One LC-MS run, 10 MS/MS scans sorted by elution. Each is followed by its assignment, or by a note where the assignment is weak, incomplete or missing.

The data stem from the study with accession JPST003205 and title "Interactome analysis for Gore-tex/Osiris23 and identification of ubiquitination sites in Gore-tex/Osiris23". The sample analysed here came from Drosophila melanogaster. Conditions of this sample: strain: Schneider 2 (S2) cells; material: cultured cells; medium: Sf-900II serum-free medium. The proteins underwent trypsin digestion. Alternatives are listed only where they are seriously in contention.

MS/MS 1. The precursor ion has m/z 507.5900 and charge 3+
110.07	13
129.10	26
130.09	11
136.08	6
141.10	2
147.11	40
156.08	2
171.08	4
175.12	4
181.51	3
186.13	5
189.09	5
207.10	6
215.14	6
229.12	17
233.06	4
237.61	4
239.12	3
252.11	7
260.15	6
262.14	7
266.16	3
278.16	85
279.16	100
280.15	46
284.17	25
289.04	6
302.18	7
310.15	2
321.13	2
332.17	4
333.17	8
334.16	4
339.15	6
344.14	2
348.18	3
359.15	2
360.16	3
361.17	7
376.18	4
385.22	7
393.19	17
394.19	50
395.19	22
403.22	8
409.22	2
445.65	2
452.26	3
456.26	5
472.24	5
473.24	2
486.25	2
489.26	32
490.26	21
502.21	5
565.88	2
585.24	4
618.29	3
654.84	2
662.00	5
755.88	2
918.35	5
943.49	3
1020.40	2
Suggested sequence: no confident match

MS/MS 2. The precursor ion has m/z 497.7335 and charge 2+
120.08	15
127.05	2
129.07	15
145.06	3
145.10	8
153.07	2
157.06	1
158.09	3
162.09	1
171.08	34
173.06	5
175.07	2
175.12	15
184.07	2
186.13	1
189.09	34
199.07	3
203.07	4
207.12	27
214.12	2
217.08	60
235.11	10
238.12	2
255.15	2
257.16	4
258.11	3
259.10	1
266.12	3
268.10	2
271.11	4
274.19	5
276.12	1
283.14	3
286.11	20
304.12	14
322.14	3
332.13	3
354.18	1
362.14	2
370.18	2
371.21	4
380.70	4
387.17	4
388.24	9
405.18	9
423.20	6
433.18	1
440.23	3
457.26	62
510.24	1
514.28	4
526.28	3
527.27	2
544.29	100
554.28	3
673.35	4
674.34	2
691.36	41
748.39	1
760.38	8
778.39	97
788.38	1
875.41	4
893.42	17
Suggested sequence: no confident match

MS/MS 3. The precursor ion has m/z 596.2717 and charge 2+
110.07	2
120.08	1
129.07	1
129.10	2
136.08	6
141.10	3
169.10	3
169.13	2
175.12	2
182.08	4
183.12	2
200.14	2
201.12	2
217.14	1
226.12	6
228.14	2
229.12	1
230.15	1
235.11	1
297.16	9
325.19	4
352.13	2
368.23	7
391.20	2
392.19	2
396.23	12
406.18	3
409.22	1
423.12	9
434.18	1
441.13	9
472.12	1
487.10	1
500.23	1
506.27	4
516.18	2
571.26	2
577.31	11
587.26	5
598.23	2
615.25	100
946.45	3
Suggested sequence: none found

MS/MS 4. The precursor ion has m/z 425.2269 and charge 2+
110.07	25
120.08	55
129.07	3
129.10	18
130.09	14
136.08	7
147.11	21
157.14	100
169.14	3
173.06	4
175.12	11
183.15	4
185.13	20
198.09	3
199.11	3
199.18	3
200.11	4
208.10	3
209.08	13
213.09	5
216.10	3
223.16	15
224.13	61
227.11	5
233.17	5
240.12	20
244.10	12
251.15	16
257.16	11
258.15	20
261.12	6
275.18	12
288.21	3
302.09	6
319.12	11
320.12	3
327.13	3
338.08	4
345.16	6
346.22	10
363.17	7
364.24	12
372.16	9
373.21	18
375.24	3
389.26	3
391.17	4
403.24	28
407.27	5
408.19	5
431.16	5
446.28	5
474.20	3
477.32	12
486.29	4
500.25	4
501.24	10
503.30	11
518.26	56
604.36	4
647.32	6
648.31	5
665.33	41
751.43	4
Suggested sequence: none found

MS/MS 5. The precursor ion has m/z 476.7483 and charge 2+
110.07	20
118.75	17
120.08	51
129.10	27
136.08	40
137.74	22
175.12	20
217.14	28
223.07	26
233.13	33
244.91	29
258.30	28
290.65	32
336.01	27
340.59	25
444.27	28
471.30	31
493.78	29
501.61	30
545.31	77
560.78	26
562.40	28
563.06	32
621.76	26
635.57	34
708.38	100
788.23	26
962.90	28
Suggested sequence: unassigned

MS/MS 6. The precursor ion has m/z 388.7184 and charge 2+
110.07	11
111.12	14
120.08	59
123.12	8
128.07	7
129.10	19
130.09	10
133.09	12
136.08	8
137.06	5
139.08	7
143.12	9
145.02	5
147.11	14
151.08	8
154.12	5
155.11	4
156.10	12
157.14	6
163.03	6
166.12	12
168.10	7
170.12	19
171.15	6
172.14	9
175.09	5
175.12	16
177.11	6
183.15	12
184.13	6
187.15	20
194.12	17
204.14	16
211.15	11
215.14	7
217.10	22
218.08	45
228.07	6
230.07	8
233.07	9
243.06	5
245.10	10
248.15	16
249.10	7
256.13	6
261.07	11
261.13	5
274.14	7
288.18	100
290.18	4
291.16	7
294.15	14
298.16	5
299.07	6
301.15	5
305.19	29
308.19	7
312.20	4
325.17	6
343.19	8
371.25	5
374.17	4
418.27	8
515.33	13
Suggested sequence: FNPITGK
Conf.: 0.85
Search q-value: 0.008
What each peak is: {"imm(F)": 120.08, "y3": 305.19, "y1-H2O": 129.10, "y2": 204.14, "y1": 147.11, "y5": 515.33, "y1-NH3": 130.09, "b2-NH3": 245.10, "y4": 418.27, "internal PIT": 312.20}

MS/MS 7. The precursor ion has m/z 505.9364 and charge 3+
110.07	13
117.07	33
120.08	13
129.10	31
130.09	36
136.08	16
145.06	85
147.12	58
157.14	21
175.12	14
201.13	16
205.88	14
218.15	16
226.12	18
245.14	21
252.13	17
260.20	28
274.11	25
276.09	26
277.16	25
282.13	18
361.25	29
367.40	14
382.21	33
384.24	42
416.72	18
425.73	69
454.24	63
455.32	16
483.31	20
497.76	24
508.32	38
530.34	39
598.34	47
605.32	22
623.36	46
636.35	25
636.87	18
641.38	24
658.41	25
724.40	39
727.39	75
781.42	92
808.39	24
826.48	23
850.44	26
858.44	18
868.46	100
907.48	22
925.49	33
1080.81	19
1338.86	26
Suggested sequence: unassigned

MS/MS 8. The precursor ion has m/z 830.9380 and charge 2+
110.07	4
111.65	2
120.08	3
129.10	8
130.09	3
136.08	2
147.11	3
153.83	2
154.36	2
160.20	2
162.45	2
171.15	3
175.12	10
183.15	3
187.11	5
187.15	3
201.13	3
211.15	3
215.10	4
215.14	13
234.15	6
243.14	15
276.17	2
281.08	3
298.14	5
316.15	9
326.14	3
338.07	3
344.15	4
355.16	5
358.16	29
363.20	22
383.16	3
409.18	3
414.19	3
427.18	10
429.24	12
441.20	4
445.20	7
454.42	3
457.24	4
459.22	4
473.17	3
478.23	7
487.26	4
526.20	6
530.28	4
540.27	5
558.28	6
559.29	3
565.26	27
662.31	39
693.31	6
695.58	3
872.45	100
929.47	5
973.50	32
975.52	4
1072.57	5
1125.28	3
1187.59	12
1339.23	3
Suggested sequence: unassigned

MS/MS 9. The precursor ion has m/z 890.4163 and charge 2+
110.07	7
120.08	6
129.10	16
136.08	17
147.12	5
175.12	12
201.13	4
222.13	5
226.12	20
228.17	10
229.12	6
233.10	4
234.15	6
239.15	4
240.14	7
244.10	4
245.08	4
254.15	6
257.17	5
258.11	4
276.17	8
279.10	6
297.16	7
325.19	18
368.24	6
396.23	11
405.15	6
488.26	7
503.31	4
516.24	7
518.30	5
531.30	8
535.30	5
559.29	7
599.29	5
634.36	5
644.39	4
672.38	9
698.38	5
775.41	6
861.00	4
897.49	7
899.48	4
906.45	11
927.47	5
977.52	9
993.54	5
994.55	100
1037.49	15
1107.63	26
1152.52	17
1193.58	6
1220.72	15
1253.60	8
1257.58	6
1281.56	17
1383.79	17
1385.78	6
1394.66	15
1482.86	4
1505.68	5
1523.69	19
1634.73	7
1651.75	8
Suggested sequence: KQELEDMMQELETR
Conf.: 0.99
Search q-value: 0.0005
What each peak is: {"y12": 1523.69, "y9": 1152.52, "y10": 1281.56, "y8": 1037.49, "y11": 1394.66, "y1": 175.12, "y7": 906.45, "y2": 276.17, "y13": 1651.75, "b2-NH3": 240.14, "y13-NH3": 1634.73, "y6": 775.41, "y4": 518.30, "y12-H2O": 1505.68, "b2": 257.17, "b2-H2O": 239.15}

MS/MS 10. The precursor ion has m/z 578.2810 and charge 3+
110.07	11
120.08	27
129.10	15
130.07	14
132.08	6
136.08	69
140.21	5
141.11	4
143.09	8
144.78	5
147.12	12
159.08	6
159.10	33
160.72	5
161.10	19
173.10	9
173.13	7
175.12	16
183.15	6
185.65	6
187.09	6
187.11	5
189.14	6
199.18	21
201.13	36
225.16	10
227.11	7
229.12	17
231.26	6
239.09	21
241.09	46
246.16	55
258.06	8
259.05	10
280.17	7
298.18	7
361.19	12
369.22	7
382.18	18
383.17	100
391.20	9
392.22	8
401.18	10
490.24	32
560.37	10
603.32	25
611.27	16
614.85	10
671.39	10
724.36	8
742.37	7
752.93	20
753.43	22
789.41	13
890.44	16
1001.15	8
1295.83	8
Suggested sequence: no reliable match